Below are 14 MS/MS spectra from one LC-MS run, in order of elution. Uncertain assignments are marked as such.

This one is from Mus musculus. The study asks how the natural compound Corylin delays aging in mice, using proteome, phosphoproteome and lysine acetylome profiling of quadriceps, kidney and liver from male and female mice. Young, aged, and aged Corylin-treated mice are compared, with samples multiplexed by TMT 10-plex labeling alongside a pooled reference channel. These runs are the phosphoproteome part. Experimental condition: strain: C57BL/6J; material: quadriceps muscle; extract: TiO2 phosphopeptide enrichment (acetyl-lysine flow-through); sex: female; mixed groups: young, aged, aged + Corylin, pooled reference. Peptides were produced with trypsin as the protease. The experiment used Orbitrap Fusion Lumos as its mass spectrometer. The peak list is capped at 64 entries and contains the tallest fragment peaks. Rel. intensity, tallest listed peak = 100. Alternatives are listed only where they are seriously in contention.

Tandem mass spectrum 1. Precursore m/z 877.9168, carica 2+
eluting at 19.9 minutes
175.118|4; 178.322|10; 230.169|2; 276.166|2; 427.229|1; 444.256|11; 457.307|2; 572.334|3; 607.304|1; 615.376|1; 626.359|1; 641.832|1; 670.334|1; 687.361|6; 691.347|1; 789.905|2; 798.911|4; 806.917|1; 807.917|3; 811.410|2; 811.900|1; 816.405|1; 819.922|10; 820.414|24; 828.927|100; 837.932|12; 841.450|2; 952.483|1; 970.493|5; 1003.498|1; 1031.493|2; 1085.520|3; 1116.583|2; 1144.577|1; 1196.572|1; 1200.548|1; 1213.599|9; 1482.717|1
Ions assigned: 175.118 (y1 +R); 276.166 (y2 +T); 444.256 (y4 +PA); 457.307 (b2 +[TMT6plex]-AR); 572.334 (b3 +N[Deamidated]); 687.361 (b4 +D); 816.405 (b5 +E); 427.229 (y4-NH3); 626.359 (y6-H2O); 841.450 (y8-H3PO4); 970.493 (y9-H3PO4); 1085.520 (y10-H3PO4); 1200.548 (y11-H3PO4); 670.334 (b4-NH3); 1213.599 (b9-H3PO4); 607.304 (b9-H3PO4 2+); 691.347 (b11-H3PO4 2+); 828.927 (p-H3PO4 2+); 230.169 (cleaved tag)
Suggested sequence: [TMT6plex]-ARN[Deamidated]DES[Phospho]QLSPATR
Confidence: 0.90
Theoretical neutral mass: 1753.8199 Da; Precursor error: -0.5 ppm; Share of listed intensity explained: 66%

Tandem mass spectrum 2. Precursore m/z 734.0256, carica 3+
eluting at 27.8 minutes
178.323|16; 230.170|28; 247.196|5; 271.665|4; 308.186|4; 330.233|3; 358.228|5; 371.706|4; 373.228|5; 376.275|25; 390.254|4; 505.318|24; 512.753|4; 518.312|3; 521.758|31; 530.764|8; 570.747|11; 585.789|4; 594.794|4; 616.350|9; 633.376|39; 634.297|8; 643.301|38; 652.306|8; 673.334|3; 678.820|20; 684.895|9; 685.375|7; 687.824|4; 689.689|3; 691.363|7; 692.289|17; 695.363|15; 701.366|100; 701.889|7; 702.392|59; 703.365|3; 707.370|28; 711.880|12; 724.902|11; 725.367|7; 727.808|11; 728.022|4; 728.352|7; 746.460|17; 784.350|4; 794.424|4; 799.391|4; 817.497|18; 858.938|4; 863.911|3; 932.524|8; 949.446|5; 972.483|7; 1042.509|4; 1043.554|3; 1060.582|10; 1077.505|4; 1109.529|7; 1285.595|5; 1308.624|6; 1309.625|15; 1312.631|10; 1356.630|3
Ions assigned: 376.275 (y1 +K[TMT6plex]); 505.318 (y2 +E); 633.376 (y3 +Q); 746.460 (y4 +I); 817.497 (y5 +A); 932.524 (y6 +D); 1060.582 (y7 +Q); 858.938 (y13 2+); 570.747 (b8 2+); 692.289 (b10 2+ +QD); 727.808 (b11 2+ +A); 784.350 (b12 2+ +I); 616.350 (y3-NH3); 308.186 (y3-H2O 2+); 1043.554 (y7-NH3); 271.665 (b3-H3PO4 2+); 371.706 (b5-H3PO4 2+); 1042.509 (b8-H3PO4); 521.758 (b8-H3PO4 2+); 585.789 (b9-H3PO4 2+); 1285.595 (b10-H3PO4); 643.301 (b10-H3PO4 2+); 1356.630 (b11-H3PO4); 678.820 (b11-H3PO4 2+); 799.391 (b13-H3PO4 2+); 863.911 (b14-H3PO4 2+); 701.366 (p-H3PO4 3+); 728.022 (p-H2O 3+); 728.352 (p-NH3 3+); 230.170 (cleaved tag)
Suggested sequence: [TMT6plex]-S[Phospho]SRAEANDQDAIQEK[TMT6plex]
Confidence: 0.60
Runners-up: [TMT6plex]-SS[Phospho]RAEANDQDAIQEK[TMT6plex] - 0.40
Same sequence; the site is what is uncertain.

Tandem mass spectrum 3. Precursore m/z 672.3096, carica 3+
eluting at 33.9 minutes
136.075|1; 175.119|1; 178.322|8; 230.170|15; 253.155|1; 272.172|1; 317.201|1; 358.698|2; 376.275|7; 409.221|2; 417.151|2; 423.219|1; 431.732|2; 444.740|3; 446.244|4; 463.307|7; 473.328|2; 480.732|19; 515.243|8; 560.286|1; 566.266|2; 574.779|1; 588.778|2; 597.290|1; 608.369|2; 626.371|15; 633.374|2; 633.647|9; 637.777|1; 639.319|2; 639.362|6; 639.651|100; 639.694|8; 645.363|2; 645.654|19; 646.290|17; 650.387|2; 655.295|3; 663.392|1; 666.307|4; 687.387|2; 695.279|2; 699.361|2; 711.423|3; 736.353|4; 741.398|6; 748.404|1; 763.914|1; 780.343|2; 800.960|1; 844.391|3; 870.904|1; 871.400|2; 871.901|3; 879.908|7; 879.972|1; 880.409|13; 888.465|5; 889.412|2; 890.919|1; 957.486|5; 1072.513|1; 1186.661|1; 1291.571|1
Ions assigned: 376.275 (y1 +K[TMT6plex]); 463.307 (y2 +S); 626.371 (y3 +Y); 741.398 (y4 +D); 888.465 (y5 +F); 444.740 (y5 2+); 695.279 (b9 2+); 957.486 (y6-H2O); 1072.513 (y7-H2O); 515.243 (b7-H3PO4 2+); 588.778 (b8-H3PO4 2+); 1291.571 (b9-H3PO4); 646.290 (b9-H3PO4 2+); 639.651 (p-H3PO4 3+); 666.307 (p-H2O 3+); 136.075 (Imm-Y); 230.170 (cleaved tag)
Suggested sequence: [TMT6plex]-S[Phospho]QN[Deamidated]REDSFDYSK[TMT6plex]
Confidence: 0.45
Runners-up: [TMT6plex]-S[Phospho]Q[Deamidated]NREDSFDYSK[TMT6plex] - 0.15; something else - 0.40

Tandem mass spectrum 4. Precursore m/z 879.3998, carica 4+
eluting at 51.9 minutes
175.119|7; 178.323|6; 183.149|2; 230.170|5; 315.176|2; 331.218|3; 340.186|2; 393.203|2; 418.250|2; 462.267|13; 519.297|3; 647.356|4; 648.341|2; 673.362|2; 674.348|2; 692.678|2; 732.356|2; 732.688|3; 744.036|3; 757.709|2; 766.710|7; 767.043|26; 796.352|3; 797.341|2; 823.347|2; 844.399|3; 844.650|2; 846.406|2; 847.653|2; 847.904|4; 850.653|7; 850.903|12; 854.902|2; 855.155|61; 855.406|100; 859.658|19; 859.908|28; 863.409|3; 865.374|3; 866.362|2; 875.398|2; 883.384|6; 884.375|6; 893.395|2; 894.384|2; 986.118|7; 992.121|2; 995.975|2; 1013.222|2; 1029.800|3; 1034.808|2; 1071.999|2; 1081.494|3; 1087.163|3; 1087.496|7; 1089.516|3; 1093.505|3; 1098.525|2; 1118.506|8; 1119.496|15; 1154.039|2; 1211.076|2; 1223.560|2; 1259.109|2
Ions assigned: 175.119 (y1 +R); 462.267 (y4 +SSL); 673.362 (y6 +PN); 893.395 (y8 +AC[Methylthio]); 1118.506 (y10 +PQ); 331.218 (b1 +[TMT6plex]-T); 418.250 (b2 +S); 519.297 (b3 +T); 647.356 (b4 +Q); 796.352 (b5 +C[Methylthio]); 883.384 (b6 +S); 846.406 (y16-H3PO4 2+); 865.374 (b6-H2O); 866.362 (b6-NH3); 230.170 (cleaved tag)
Suggested sequence: [TMT6plex]-TSTQC[Methylthio]SPLESTGTRPPRPGS[Phospho]PQAC[Methylthio]PNSSLR picked at isotope +1
Confidence: 0.35
Runners-up: [TMT6plex]-TSTQC[Methylthio]SPLES[Phospho]TGTRPPRPGSPQAC[Methylthio]PNSSLR picked at isotope +1 - 0.25; [TMT6plex]-TSTQC[Methylthio]SPLEST[Phospho]GTRPPRPGSPQAC[Methylthio]PNSSLR picked at isotope +1 - 0.10; [TMT6plex]-TSTQC[Methylthio]SPLES[Phospho]TGTRPPRPGSPQAC[Methylthio]PN[Deamidated]SSLR - 0.10; something else - 0.20

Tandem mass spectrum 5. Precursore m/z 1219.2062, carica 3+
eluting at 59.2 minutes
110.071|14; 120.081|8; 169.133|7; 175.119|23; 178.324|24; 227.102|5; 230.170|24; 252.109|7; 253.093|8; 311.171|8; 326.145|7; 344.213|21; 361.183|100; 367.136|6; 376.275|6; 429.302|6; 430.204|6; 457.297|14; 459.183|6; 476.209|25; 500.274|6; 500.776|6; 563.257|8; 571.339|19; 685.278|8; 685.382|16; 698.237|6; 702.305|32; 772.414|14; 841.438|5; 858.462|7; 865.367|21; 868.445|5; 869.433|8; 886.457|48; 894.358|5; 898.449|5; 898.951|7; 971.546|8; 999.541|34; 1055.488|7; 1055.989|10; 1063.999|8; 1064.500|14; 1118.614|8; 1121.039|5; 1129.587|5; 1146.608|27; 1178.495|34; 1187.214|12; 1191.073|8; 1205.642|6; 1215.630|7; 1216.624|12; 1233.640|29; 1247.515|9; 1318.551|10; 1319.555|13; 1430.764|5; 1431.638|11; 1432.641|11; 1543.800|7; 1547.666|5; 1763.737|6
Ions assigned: 175.119 (y1 +R); 361.183 (y3 +GE); 476.209 (y4 +N[Deamidated]); 702.305 (y6 +PE); 865.367 (y7 +Y); 344.213 (b1 +[TMT6plex]-N); 457.297 (b2 +L); 571.339 (b3 +N); 685.382 (b4 +N); 772.414 (b5 +S); 886.457 (b6 +N); 999.541 (b7 +L); 1146.608 (b8 +F); 1233.640 (b9 +S); 1543.800 (b12 +PVN); 898.449 (b14 2+ +HD); 1063.999 (b17 2+ +SED); 459.183 (y4-NH3); 685.278 (y6-NH3); 1247.515 (y11-H3PO4); 1318.551 (y12-H3PO4); 1431.638 (y13-H3PO4); 868.445 (b6-H2O); 869.433 (b6-NH3); 1129.587 (b8-NH3); 1215.630 (b9-H2O); 1216.624 (b9-NH3); 1055.488 (b17-NH3 2+); 429.302 (a2); 858.462 (a6); 971.546 (a7); 1118.614 (a8); 1205.642 (a9); 227.102 (internal-PE); 252.109 (internal-NH); 253.093 (internal-HD); 311.171 (internal-PVN); 367.136 (internal-NHD); 563.257 (internal-PVNHD); 110.071 (Imm-H); 120.081 (Imm-F); 230.170 (cleaved tag); 898.951 (b14 2+ isotope); 1055.989 (b17-NH3 2+ isotope); 1064.500 (b17 2+ isotope); 1319.555 (y12-H3PO4 isotope); 1432.641 (y13-H3PO4 isotope)
Suggested sequence: [TMT6plex]-NLNNSNLFSPVNHDSEDLASPS[Phospho]EYPEN[Deamidated]GER
Confidence: 0.90
Theoretical neutral mass: 3654.5950 Da; Precursor error: +0.5 ppm; Share of listed intensity explained: 82%

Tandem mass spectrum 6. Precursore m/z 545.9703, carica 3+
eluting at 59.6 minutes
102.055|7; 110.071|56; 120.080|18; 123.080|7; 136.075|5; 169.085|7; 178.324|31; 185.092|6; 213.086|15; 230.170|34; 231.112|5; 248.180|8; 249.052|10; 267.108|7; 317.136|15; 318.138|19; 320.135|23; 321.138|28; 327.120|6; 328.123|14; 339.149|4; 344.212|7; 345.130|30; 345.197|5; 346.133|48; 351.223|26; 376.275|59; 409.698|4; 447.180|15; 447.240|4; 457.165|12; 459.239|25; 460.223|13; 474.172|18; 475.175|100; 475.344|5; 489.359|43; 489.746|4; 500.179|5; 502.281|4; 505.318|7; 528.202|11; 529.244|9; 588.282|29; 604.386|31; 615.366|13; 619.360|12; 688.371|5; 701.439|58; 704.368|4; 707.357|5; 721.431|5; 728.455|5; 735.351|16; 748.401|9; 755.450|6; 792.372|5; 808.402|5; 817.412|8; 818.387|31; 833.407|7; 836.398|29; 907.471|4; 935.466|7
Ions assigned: 376.275 (y1 +K[TMT6plex]); 489.359 (y2 +L); 604.386 (y3 +D); 701.439 (y4 +P); 351.223 (y4 2+); 345.197 (b1 +[TMT6plex]-N[Deamidated]); 459.239 (b2 +N); 588.282 (b3 +E); 735.351 (b4 +F); 836.398 (b5 +T); 935.466 (b6 +V); 818.387 (b5-H2O); 707.357 (a4); 808.402 (a5); 907.471 (a6); 102.055 (Imm-E); 120.080 (Imm-F); 230.170 (cleaved tag)
Suggested sequence: [TMT6plex]-N[Deamidated]NEFTVPDLK[TMT6plex]
Confidence: 0.55
Runners-up: [TMT6plex]-NN[Deamidated]EFTVPDLK[TMT6plex] - 0.45
Same sequence; the site is what is uncertain.

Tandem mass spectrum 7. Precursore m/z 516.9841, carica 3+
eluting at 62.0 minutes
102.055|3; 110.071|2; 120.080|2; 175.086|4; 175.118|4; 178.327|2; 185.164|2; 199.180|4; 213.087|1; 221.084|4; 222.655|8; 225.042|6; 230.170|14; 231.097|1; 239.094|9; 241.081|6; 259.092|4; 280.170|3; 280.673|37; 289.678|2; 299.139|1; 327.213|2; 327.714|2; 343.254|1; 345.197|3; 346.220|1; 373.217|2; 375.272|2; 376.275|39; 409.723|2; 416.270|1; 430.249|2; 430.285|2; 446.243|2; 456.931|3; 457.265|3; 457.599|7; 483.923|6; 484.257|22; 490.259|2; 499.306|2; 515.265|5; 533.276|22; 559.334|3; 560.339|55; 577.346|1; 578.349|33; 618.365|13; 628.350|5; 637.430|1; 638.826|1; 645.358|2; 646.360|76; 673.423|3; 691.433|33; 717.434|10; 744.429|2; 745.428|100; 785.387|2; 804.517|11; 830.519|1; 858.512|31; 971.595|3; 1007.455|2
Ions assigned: 376.275 (y1 +K[TMT6plex]); 578.349 (y2 +W[Oxidation]); 289.678 (y2 2+); 691.433 (y3 +L); 346.220 (y3 2+); 804.517 (y4 +I); 345.197 (b1 +[TMT6plex]-D); 446.243 (b2 +T); 533.276 (b3 +S); 646.360 (b4 +L); 745.428 (b5 +V); 858.512 (b6 +I); 971.595 (b7 +L); 560.339 (y2-H2O); 673.423 (y3-H2O); 515.265 (b3-H2O); 628.350 (b4-H2O); 618.365 (a4); 717.434 (a5); 830.519 (a6); 230.170 (cleaved tag)
Suggested sequence: [TMT6plex]-DTSLVILW[Oxidation]K[TMT6plex]
Confidence: 0.90
Theoretical neutral mass: 1547.9329 Da; Precursor error: -1.6 ppm; Share of listed intensity explained: 72%

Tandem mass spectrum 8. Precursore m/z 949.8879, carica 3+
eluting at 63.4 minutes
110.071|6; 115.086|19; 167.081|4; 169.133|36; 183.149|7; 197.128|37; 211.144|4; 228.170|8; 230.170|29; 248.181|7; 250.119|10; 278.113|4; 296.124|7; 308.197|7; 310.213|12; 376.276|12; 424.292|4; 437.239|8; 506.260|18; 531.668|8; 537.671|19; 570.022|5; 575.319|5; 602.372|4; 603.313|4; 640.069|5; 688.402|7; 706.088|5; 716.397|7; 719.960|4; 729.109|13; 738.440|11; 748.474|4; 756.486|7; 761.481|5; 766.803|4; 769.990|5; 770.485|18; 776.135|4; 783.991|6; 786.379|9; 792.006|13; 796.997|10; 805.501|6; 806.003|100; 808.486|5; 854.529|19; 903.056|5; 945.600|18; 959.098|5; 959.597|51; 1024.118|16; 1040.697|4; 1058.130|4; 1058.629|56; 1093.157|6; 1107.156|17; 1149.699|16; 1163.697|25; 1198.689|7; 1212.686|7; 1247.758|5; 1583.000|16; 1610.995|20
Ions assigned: 1040.697 (b5); 719.960 (b9 2+); 770.485 (b10 2+ +T); 1610.995 (b11 +A); 806.003 (b11 2+); 854.529 (b12 2+ +P); 903.056 (b13 2+ +P); 959.597 (b14 2+ +I); 211.144 (y2-H2O); 310.213 (y3-H2O); 761.481 (b10-H2O 2+); 796.997 (b11-H2O 2+); 1058.130 (b16-H3PO4 2+); 1583.000 (a11); 308.197 (internal-PIP); 230.170 (cleaved tag)
Suggested sequence: [TMT6plex]-SK[TMT6plex]RPIPISTTAPPIQS[Phospho]PLPVIP
Confidence: 0.90
Theoretical neutral mass: 2846.6440 Da; Precursor error: -0.8 ppm; Share of listed intensity explained: 37%

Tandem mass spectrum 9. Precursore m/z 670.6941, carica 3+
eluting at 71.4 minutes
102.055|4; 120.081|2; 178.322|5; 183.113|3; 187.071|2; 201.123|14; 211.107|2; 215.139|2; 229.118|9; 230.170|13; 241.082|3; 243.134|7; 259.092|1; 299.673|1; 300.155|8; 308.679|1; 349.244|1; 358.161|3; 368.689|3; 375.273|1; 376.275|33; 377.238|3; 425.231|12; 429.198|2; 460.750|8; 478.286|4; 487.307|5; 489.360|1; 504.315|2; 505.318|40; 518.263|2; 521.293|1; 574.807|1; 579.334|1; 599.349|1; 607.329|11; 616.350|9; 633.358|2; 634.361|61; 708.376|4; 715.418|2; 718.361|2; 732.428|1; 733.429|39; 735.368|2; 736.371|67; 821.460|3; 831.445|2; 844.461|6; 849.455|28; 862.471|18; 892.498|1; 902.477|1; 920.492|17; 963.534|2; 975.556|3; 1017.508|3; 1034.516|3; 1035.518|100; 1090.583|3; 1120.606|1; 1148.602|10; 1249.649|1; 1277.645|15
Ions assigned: 376.275 (y1 +K[TMT6plex]); 505.318 (y2 +E); 634.361 (y3 +E); 733.429 (y4 +V); 862.471 (y5 +Q[Deamidated]); 975.556 (y6 +L); 1090.583 (y7 +D); 377.238 (b1 +[TMT6plex]-F); 478.286 (b2 +T); 607.329 (b3 +E); 736.371 (b4 +E); 849.455 (b5 +L); 920.492 (b6 +A); 1035.518 (b7 +D); 1148.602 (b8 +L); 1277.645 (b9 +Q[Deamidated]); 487.307 (y2-H2O); 616.350 (y3-H2O); 308.679 (y3-H2O 2+); 715.418 (y4-H2O); 844.461 (y5-H2O); 718.361 (b4-H2O); 831.445 (b5-H2O); 902.477 (b6-H2O); 1017.508 (b7-H2O); 349.244 (a1); 579.334 (a3); 708.376 (a4); 821.460 (a5); 892.498 (a6); 1120.606 (a8); 1249.649 (a9); 187.071 (internal-AD); 201.123 (internal-DL-CO); 215.139 (internal-EL-CO); 229.118 (internal-DL); 241.082 (internal-EE-H2O); 243.134 (internal-EL); 259.092 (internal-EE); 300.155 (internal-LAD); 358.161 (internal-DLQ[Deamidated]); 429.198 (internal-ELAD); 102.055 (Imm-E); 120.081 (Imm-F); 230.170 (cleaved tag)
Suggested sequence: [TMT6plex]-FTEELADLQ[Deamidated]VEEK[TMT6plex]
Confidence: 0.99
Theoretical neutral mass: 2009.0610 Da; Precursor error: -0.3 ppm; Share of listed intensity explained: 91%

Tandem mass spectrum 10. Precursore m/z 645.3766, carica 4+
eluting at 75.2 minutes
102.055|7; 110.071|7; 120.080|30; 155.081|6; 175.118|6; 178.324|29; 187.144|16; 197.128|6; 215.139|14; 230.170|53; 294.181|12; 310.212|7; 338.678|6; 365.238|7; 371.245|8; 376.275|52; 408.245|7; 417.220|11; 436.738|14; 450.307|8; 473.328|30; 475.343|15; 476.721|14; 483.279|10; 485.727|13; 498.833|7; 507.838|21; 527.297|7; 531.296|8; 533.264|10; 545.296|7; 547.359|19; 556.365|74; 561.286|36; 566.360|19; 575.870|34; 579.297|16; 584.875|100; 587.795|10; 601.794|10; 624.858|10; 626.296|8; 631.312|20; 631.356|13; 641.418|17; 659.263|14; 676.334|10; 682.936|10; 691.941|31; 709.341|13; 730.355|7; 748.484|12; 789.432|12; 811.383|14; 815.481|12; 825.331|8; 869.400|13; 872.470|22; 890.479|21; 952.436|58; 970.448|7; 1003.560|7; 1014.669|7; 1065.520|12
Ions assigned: 376.275 (y1 +K[TMT6plex]); 473.328 (y2 +P); 1014.669 (y5 +PSK[TMT6plex]); 507.838 (y5 2+); 556.365 (y6 2+ +P); 371.245 (y6 3+); 584.875 (y7 2+ +G); 641.418 (y8 2+ +L); 691.941 (y9 2+ +T); 748.484 (y10 2+ +I); 579.297 (b3 +[TMT6plex]-N[Deamidated]SF); 789.432 (b5 +PI); 970.448 (b6 +T[Phospho]); 450.307 (y4-H2O 2+); 498.833 (y5-H2O 2+); 547.359 (y6-H2O 2+); 575.870 (y7-H2O 2+); 682.936 (y9-H2O 2+); 561.286 (b3-H2O); 872.470 (b6-H3PO4); 952.436 (b6-H2O); 1065.520 (b7-H2O); 155.081 (internal-GP); 187.144 (internal-IT-CO); 197.128 (internal-IT-H2O); 215.139 (internal-IT); 120.080 (Imm-F); 230.170 (cleaved tag)
Suggested sequence: [TMT6plex]-N[Deamidated]SFPIT[Phospho]IITLGPPSK[TMT6plex]PK[TMT6plex]
Confidence: 0.90
Theoretical neutral mass: 2577.4792 Da; Precursor error: -0.7 ppm; Share of listed intensity explained: 64%

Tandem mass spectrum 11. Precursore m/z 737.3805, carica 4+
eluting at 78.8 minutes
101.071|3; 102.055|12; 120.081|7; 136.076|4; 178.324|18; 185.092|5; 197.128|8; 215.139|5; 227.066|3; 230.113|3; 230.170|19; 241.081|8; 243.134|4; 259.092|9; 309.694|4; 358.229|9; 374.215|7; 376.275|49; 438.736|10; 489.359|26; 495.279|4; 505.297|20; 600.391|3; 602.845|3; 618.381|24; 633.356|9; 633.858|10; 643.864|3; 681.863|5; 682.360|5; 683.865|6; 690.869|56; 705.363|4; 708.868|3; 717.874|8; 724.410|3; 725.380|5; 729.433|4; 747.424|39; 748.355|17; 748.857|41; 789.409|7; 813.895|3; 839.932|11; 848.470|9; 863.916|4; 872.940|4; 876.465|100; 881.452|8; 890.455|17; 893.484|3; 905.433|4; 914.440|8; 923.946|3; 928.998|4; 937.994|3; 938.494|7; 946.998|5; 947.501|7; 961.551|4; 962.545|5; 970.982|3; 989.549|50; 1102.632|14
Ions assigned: 376.275 (y1 +K[TMT6plex]); 839.932 (y13 2+); 890.455 (y14 2+ +T); 358.229 (b1 +[TMT6plex]-Q); 505.297 (b2 +F); 618.381 (b3 +I); 747.424 (b4 +E); 881.452 (y14-H2O 2+); 101.071 (Imm-Q); 102.055 (Imm-E); 120.081 (Imm-F); 230.170 (cleaved tag)
Suggested sequence: [TMT6plex]-QFIEM[Oxidation]VNGTDSEVRC[Methylthio]LGGRSPK[TMT6plex] picked at isotope +3
Confidence: 0.75
Runners-up: [TMT6plex]-QFIEM[Oxidation]VN[Deamidated]GTDSEVRC[Methylthio]LGGRSPK[TMT6plex] picked at isotope +2 - 0.15
Deamidation and a 13C precursor both add about 1 Da.

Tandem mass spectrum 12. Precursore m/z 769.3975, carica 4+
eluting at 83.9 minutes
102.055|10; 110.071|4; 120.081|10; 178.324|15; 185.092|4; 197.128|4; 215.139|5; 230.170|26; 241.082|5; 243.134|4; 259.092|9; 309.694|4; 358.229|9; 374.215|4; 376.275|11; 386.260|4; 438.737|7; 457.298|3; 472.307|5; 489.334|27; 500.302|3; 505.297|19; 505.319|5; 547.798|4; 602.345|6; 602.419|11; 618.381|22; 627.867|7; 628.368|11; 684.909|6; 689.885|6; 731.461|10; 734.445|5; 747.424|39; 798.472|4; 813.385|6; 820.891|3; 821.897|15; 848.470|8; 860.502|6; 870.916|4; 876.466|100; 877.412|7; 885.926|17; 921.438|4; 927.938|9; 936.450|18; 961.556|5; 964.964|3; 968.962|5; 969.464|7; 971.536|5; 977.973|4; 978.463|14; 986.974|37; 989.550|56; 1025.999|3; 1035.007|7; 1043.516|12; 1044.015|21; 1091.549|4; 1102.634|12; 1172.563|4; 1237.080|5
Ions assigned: 376.275 (y1 +K[TMT6plex]); 1043.516 (y15 2+); 618.381 (b3 +[TMT6plex]-LQF); 747.424 (b4 +E); 876.466 (b5 +E); 989.550 (b6 +L); 438.737 (y5-H2O 2+); 1035.007 (y15-NH3 2+); 1091.549 (y16-NH3 2+); 971.536 (b6-H2O); 848.470 (a5); 961.556 (a6); 102.055 (Imm-E); 120.081 (Imm-F); 230.170 (cleaved tag); 1044.015 (y15 2+ isotope)
Suggested sequence: [TMT6plex]-LQFEELEVDYEAIRSEM[Oxidation]EQ[Deamidated]LK[TMT6plex]
Confidence: 0.20
Runners-up: [TMT6plex]-LQFEELEVDYEAIRSEM[Oxidation]EQLK[TMT6plex] picked at isotope +1 - 0.15; something else - 0.65

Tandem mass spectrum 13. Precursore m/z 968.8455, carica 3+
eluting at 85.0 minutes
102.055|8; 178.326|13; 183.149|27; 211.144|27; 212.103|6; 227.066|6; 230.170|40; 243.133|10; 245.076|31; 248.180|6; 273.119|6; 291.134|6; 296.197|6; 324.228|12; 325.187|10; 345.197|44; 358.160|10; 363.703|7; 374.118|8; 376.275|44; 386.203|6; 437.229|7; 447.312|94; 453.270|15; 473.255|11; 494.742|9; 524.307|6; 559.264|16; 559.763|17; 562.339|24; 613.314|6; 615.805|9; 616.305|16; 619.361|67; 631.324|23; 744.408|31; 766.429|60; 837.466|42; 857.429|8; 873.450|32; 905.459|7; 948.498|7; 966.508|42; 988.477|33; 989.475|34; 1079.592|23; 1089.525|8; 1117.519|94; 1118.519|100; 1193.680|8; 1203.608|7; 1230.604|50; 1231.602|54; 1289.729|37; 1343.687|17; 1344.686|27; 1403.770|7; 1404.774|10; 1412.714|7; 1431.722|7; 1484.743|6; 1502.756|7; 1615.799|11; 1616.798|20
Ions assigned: no ion series assigned
Suggested sequence: unassigned

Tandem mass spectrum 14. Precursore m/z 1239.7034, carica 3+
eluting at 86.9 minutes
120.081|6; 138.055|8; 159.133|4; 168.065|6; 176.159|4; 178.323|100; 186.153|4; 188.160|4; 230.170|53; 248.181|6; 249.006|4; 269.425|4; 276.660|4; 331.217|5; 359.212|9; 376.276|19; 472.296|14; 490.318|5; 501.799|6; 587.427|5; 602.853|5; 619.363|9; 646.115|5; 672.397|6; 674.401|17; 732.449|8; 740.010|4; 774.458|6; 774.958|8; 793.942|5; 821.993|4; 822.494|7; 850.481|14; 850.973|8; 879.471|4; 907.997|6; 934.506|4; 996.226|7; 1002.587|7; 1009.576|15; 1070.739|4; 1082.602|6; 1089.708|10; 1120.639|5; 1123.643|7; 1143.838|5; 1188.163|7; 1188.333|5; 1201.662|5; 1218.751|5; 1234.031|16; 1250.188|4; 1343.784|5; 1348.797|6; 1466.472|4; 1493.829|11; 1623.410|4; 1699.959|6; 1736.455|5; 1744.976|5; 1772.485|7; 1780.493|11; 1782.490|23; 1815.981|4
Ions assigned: 376.276 (y1 +K[TMT6plex]); 490.318 (y2 +N); 1002.587 (y6); 501.799 (y6 2+); 1343.784 (y9 +VIE); 672.397 (y9 2+); 793.942 (y11 2+ +N[Deamidated]Q); 1699.959 (y12 +L); 850.481 (y12 2+); 907.997 (y13 2+ +D); 1250.188 (y19 2+); 1623.410 (y23 2+); 1082.602 (y23 3+); 359.212 (b1 +[TMT6plex]-E); 472.296 (b2 +L); 619.363 (b3 +F); 732.449 (b4 +L); 1089.708 (b5 +K[TMT6plex]); 1218.751 (b6 +E); 674.401 (b7 2+ +E); 774.458 (b9 2+ +IS); 1009.576 (b13 2+); 1123.643 (b15 2+ +LN[Deamidated]); 821.993 (b10-H2O 2+); 822.494 (b10-NH3 2+); 331.217 (a1); 1234.031 (p-NH3 3+); 120.081 (Imm-F); 230.170 (cleaved tag); 774.958 (b9 2+ isotope)
Suggested sequence: [TMT6plex]-ELFLK[TMT6plex]EEISLLEDLN[Deamidated]QVIENRLENK[TMT6plex]
Confidence: 0.65
Runners-up: [TMT6plex]-ELFLK[TMT6plex]EEISLLEDLNQ[Deamidated]VIENRLENK[TMT6plex] - 0.30
Same sequence; the site is what is uncertain.